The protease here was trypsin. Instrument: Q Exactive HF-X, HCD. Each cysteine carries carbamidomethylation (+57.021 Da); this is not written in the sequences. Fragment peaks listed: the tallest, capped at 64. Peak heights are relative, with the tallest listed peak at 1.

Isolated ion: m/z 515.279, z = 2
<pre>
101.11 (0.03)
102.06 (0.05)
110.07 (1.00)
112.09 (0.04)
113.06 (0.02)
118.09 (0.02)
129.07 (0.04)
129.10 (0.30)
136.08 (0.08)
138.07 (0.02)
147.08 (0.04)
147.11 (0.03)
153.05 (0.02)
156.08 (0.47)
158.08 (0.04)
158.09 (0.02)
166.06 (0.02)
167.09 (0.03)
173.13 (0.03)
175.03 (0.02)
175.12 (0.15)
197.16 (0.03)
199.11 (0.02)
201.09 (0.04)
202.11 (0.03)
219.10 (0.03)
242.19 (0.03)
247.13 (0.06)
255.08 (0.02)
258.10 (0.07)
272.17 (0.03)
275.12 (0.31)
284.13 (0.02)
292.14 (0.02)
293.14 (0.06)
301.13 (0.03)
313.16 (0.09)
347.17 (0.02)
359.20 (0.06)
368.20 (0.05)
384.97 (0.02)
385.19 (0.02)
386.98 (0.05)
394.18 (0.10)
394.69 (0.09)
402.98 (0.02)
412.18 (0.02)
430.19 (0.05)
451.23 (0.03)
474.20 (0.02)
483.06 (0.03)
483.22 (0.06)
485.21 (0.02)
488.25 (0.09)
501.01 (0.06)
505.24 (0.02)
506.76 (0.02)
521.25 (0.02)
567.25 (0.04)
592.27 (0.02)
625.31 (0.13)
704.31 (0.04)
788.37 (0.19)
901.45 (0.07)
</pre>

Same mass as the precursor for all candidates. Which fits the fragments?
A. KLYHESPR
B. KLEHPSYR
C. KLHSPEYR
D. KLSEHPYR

Answer: A, KLYHESPR.

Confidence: confident, 99%
Assignments:
101.11 → a1
102.06 → immonium E
110.07 → immonium H
112.09 → immonium R-NH3
136.08 → immonium Y
158.09 → y1-NH3
175.12 → y1
242.19 → b2
272.17 → y2
301.13 → internal-YH
313.16 → y5²⁺
359.20 → y3
394.69 → y6²⁺
451.23 → y7²⁺
488.25 → y4
625.31 → y5
788.37 → y6
901.45 → y7